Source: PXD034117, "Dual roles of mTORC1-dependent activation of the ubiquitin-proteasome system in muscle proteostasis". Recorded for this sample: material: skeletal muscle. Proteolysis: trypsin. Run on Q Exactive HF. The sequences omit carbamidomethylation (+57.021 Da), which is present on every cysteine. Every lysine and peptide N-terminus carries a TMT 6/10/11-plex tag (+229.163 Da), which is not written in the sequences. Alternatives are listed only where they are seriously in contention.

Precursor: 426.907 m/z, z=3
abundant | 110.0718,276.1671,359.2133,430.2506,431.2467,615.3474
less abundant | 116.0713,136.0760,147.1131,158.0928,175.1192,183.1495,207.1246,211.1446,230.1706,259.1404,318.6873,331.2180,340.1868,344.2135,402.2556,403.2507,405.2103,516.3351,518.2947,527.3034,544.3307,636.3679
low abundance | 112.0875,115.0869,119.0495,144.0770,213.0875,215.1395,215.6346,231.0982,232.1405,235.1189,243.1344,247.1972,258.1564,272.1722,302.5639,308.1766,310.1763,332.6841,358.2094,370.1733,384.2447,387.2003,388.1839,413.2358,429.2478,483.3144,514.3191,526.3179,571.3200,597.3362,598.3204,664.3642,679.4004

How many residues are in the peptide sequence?
9 amino acid residues.

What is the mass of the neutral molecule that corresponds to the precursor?
Applying (m/z − 1.00728) × 3 yields 1277.699 Da.

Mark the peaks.
mz,ion
175.1192,y1
276.1671,y2
405.2103,y3
518.2947,y4
615.3474,y5
308.1766,y5^2
359.2133,b1
430.2506,b2
527.3034,b3
664.3642,b4
332.6841,b4^2
158.0928,y1-17
258.1564,y2-18
259.1404,y2-17
387.2003,y3-18
388.1839,y3-17
597.3362,y5-18
598.3204,y5-17
331.2180,a1
402.2556,a2
636.3679,a4
183.1495,int. PI-28
207.1246,int. PH-28
211.1446,int. PI
213.0875,int. ET-18
215.1395,int. IE-28
231.0982,int. ET
235.1189,int. PH
243.1344,int. IE
340.1868,int. PIE
110.0718,imm(H)
112.0875,imm(R-17)
230.1706,cleaved tag

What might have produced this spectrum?
EAPHPIETR
Reliability: confident, 99%

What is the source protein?
Proline rich basic protein 1 (Prob1, A0A087WR45), residues 502 to 510.

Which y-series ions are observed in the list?
y1, y2, y3, y4 and y5.